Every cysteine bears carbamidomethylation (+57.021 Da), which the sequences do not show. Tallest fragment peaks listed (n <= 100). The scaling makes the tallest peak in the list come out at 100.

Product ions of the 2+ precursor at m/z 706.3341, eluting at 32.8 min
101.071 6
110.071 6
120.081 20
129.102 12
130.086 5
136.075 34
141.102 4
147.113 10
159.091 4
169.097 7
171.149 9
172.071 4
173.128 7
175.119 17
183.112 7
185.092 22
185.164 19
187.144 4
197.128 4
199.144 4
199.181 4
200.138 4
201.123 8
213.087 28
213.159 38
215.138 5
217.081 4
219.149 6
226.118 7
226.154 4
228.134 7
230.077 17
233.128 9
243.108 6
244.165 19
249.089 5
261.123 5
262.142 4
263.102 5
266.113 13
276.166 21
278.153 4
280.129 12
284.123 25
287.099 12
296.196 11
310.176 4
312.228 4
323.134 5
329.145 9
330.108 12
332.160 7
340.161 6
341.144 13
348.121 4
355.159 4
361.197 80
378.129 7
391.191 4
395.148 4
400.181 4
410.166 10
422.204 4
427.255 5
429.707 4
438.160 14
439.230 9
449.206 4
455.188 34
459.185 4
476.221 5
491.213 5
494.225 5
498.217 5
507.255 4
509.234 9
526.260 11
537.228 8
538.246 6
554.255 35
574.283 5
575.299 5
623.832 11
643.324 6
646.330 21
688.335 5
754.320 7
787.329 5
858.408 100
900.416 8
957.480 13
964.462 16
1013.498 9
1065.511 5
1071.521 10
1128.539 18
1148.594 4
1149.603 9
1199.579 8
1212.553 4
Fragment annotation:
175.119: y1 +R
361.197: y2 +W
476.221: y3 +D
646.330: y5 +AV
858.408: y7 +PD
429.707: y7^2
957.480: y8 +V
1071.521: y9 +N
1128.539: y10 +G
1199.579: y11 +A
213.087: b2 +DP
284.123: b3 +A
341.144: b4 +G
455.188: b5 +N
554.255: b6 +V
266.113: b3-18
323.134: b4-18
438.160: b5-17
537.228: b6-17
185.092: a2
526.260: a6
141.102: PA-28 internal
169.097: PA internal
172.071: GN internal
197.128: VP internal
226.118: PAG internal
243.108: AGN internal
340.161: PAGN internal
439.230: PAGNV internal
498.217: PDAVD internal
159.091: imm(W)
Shortlist:
1. DPAGNVPDAVDWR (0.99)
Formula: C61H90N18O21
Intensity explained: 49%
Neutral mass: 1410.654 Da

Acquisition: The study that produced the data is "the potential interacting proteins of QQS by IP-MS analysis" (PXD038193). Taxonomy: Arabidopsis thaliana. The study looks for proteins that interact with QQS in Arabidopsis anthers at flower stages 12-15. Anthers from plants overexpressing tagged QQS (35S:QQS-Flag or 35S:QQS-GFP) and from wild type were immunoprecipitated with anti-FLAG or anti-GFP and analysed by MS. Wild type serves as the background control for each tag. Experimental condition: material: anthers; time: flower stage 12-15; genotype: wild type; extract: anti-FLAG immunoprecipitation. Proteins were subjected to digestion with trypsin. Setup: LTQ, HCD.